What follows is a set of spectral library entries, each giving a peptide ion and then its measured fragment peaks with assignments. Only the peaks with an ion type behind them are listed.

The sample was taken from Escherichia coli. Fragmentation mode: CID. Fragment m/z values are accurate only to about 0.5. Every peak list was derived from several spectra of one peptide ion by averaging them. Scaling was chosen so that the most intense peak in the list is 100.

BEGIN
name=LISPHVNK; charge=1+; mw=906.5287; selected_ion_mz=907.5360
360.20 | 8.2 (y3)
497.20 | 20.0 (y4)
548.20 | 16.8 (b5)
594.30 | 100.0 (y5)
619.40 | 25.5 (a6)
629.30 | 17.3 (b6-H2O)
647.20 | 80.0 (b6)
648.20 | 4.0 (b6 isotope)
663.30 | 16.7 (y6-H2O)
664.30 | 4.8 (y6-H2O isotope)
681.30 | 42.6 (y6)
761.30 | 34.1 (b7)
762.30 | 8.9 (b7 isotope)
889.40 | 75.0 (precursor-H2O)
END
Confidence in the match: firm

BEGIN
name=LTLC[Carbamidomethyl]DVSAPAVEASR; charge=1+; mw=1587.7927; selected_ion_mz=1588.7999
729.30 | 9.8 (y7)
730.40 | 1.8 (y7 isotope)
800.30 | 5.6 (y8)
801.30 | 1.2 (y8 isotope)
887.40 | 5.9 (y9)
968.40 | 8.4 (y10-H2O)
969.50 | 3.0 (y10-H2O isotope)
986.40 | 100.0 (y10)
987.40 | 28.5 (y10 isotope)
1101.50 | 4.3 (y11)
1102.30 | 1.5 (y11 isotope)
1261.50 | 2.3 (y12)
1570.60 | 57.9 (precursor-H2O)
END
Confidence in the match: firm

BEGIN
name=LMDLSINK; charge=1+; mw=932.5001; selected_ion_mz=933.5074
360.20 | 25.0 (b3)
374.30 | 19.7 (y3)
445.30 | 9.3 (a4)
461.30 | 41.0 (y4)
473.20 | 9.9 (b4)
542.20 | 64.1 (b5-H2O)
543.10 | 8.7 (b5-H2O isotope)
556.30 | 11.7 (y5-H2O)
560.20 | 20.4 (b5)
574.40 | 100.0 (y5)
575.30 | 15.1 (y5 isotope)
673.30 | 16.9 (b6)
674.30 | 6.0 (b6 isotope)
689.40 | 42.7 (y6)
690.40 | 9.0 (y6 isotope)
820.40 | 6.0 (y7)
915.40 | 72.2 (precursor-H2O)
END
Confidence in the match: firm

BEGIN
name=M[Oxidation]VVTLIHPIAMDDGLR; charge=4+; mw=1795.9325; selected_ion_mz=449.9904
175.20 | 6.8 (y1)
247.10 | 4.4 (b2)
288.10 | 20.2 (y2)
318.10 | 2.6 (a3)
345.20 | 39.6 (y3)
353.80 | 31.7 (y6++)
389.40 | 11.2 (y7++)
442.30 | 7.8 (y4-H2O)
460.30 | 9.5 (y4)
461.30 | 2.9 (y4 isotope)
494.30 | 10.1 (y9++)
557.20 | 11.4 (y5-H2O)
562.90 | 13.0 (y10++)
575.20 | 100.0 (y5)
576.30 | 20.4 (y5 isotope)
619.40 | 5.6 (y11++)
645.30 | 57.6 (a6)
688.30 | 5.3 (y6-H2O)
706.40 | 13.9 (y6)
707.30 | 3.7 (y6 isotope)
759.40 | 2.5 (y7-H2O)
776.30 | 16.2 (y14++)
END
Confidence in the match: firm

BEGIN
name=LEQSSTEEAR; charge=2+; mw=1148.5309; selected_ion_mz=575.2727
215.10 | 10.7 (a2)
243.20 | 20.6 (b2)
246.30 | 20.2 (y2)
375.30 | 21.1 (y3)
454.40 | 39.4 (y8++)
504.40 | 40.2 (y4)
518.80 | 26.4 (y9++)
605.30 | 42.0 (y5)
606.20 | 13.9 (y5 isotope)
692.30 | 52.3 (y6)
693.40 | 12.2 (y6 isotope)
779.40 | 80.7 (y7)
780.60 | 24.0 (y7 isotope)
889.50 | 13.0 (y8-H2O)
907.40 | 100.0 (y8)
908.40 | 40.0 (y8 isotope)
END
Confidence in the match: firm